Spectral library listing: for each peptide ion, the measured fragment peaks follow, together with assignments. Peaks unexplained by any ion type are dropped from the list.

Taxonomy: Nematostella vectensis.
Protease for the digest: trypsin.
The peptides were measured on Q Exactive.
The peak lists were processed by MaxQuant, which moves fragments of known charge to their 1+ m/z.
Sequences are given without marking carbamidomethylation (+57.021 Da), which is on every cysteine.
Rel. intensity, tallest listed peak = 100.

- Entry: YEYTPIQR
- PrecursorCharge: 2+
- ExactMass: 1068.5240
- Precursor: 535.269
74.061|4.5 <imm T>;
84.045|4.5 <imm E-H2O>;
86.097|10.1 <imm L/I>;
101.071|6.2 <imm Q>;
102.055|5.7 <imm E>;
136.076|100.0 <imm Y>;
175.119|13.4 <y1>;
257.160|8.2 <y4++>;
265.118|59.6 <a2>;
293.113|38.2 <b2>;
513.315|36.2 <y4>;
614.363|15.7 <y5>;
777.424|49.9 <y6>;
906.464|5.6 <y7>
How sure: very high, 99%

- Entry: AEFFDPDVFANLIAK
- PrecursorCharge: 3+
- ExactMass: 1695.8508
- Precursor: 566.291
120.081|100.0 <imm F>;
129.102|10.7 <y1-H2O>;
130.086|4.6 <y1-NH3>;
147.112|4.7 <y1>;
157.134|11.7 <int. IA-CO>;
173.092|22.2 <a2>;
185.129|3.9 <int. IA>;
186.088|3.0 <int. AN>;
200.139|7.9 <y2-H2O>;
201.087|27.2 <b2>;
213.086|17.3 <int. DP>;
218.151|15.0 <y2>;
267.149|9.0 <int. FF-CO>;
295.144|3.4 <int. FF>;
299.171|10.7 <int. ANL>;
312.156|4.7 <int. PDV>;
328.114|8.5 <int. DPD>;
331.234|3.8 <y3>;
333.156|8.4 <int. FAN>;
341.218|3.7 <int. NLI>;
348.156|19.2 <b3>;
388.738|3.1 <y7++>;
410.170|24.6 <int. FFD>;
444.317|2.9 <y4>;
446.243|6.8 <int. FANL>;
558.364|4.6 <y5>;
610.247|22.4 <b5>;
629.399|44.7 <y6>;
776.465|45.2 <y7>;
822.331|7.4 <b7>;
875.537|4.8 <y8>;
1087.618|3.5 <y10>
How sure: very high, 99%